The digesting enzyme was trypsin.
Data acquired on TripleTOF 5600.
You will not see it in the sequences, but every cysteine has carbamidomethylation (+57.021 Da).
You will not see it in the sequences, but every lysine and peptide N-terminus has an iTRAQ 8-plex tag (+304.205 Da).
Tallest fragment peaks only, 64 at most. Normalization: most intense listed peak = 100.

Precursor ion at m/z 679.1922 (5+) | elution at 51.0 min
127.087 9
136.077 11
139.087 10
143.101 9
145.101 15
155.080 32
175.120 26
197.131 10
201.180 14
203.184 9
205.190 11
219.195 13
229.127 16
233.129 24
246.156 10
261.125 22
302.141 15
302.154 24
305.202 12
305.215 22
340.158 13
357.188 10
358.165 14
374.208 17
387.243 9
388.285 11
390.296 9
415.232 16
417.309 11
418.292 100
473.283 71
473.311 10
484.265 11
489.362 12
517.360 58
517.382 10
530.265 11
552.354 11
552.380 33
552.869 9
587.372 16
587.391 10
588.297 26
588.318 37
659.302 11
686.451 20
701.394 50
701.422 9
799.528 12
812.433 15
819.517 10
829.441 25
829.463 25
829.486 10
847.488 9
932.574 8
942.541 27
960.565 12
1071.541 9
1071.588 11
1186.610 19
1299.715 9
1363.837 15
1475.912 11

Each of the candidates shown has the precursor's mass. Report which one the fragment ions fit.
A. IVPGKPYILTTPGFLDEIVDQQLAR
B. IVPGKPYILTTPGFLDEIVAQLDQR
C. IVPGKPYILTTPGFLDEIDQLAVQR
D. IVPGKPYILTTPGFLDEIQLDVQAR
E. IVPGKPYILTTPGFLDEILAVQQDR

IVPGKPYILTTPGFLDEIQLDVQAR (D). Compare the matched b and y ions: 12 for A, 11 for B, 12 for C, 16 for D and 11 for E.

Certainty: firm
Ion assignments:
mz,ion
136.08,Imm-Y
175.12,y1
197.13,int. VP
229.13,y2-NH3
233.13,int. PY-CO
246.16,y2
261.13,int. PY
305.22,whole tag
357.19,y3-NH3
358.17,int. LDE
374.21,y3
390.30,a1
415.23,y7^2
418.29,b1
473.28,y4
489.36,a2
517.36,b2
530.27,int. PGFLD
552.38,b5^2
588.32,y5
659.30,int. PGFLDE
686.45,int. VPGK
701.39,y6
812.43,y7-NH3
829.46,y7
942.54,y8
1071.59,y9
1186.61,y10
1299.72,y11
1363.84,b7